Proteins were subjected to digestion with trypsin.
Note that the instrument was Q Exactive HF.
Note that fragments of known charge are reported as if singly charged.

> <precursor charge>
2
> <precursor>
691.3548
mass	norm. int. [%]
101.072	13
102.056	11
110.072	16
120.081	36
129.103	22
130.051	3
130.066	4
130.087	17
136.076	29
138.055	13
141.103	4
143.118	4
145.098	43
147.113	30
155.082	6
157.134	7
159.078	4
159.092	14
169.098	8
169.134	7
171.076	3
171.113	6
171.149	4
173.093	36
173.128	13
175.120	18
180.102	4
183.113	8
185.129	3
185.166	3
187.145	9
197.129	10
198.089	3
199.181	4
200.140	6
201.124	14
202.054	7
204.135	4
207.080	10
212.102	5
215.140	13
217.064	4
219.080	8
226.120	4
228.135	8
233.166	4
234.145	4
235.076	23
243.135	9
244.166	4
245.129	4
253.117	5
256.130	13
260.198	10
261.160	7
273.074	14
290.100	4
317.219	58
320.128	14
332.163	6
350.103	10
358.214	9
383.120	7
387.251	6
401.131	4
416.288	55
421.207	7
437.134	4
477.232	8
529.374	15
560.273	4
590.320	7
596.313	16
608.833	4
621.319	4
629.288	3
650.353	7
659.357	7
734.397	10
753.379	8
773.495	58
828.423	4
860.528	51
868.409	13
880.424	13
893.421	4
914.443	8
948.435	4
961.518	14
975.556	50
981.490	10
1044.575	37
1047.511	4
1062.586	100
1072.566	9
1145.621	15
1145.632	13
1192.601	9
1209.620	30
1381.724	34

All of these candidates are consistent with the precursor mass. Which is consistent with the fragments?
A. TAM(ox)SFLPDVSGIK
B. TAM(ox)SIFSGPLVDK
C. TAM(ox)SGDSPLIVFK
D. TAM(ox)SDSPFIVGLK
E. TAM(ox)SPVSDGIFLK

D, TAM(ox)SDSPFIVGLK.

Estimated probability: 99%
Peak labels:
- 120.081: F immonium
- 129.103: y1-18
- 130.087: y1-17
- 143.118: internal-GL-28
- 145.098: a2
- 147.113: y1
- 155.082: b2-18
- 171.113: internal-GL
- 173.093: b2
- 207.080: internal-M(ox)S-28
- 217.064: internal-M(ox)S-18
- 219.080: internal-AM(ox)
- 233.166: internal-FI-28
- 235.076: internal-M(ox)S
- 245.129: internal-PF
- 256.130: b3-64
- 260.198: y2
- 261.160: internal-FI
- 290.100: internal-SDS
- 317.219: y3
- 320.128: b3
- 332.163: internal-SPF
- 350.103: internal-M(ox)SD
- 358.214: internal-PFI
- 387.251: y7^2
- 416.288: y4
- 437.134: internal-M(ox)SDS
- 529.374: y5
- 596.313: y11-18^2
- 659.357: precursor-64^2
- 773.495: y7
- 860.528: y8
- 975.556: y9
- 1044.575: y10-18
- 1062.586: y10
- 1145.621: y11-64
- 1192.601: y11-17
- 1209.620: y11